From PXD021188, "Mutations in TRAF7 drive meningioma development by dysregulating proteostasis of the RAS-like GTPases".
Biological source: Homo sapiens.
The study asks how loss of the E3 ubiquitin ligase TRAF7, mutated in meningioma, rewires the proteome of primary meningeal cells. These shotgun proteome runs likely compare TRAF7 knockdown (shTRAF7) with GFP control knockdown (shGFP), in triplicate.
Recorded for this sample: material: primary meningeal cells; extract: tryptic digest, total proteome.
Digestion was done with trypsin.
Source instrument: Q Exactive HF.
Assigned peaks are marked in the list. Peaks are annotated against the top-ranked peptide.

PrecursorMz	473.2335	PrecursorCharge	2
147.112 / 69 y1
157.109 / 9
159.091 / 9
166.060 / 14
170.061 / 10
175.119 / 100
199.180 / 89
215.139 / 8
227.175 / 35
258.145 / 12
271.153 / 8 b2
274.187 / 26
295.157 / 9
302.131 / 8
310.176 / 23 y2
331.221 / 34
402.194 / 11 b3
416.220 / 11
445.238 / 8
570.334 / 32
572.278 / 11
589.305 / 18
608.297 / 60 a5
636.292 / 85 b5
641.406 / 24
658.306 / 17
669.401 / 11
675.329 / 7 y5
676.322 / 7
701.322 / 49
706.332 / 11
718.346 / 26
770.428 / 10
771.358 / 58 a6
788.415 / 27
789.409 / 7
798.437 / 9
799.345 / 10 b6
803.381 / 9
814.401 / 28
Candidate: RNMAYYK (confidence 95%)
Modified residues: none | Molecular formula: C42H64N12O11S | Monoisotopic mass: 944.4538 Da | Error: -1.5 ppm | Intensity explained: 33% | Backbone bonds with an ion: 4 of 6 | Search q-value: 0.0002 | Protein match: Cartilage-associated protein (CRTAP, O75718) | Residues: 183-189 | Measured neutral mass: 944.452 Da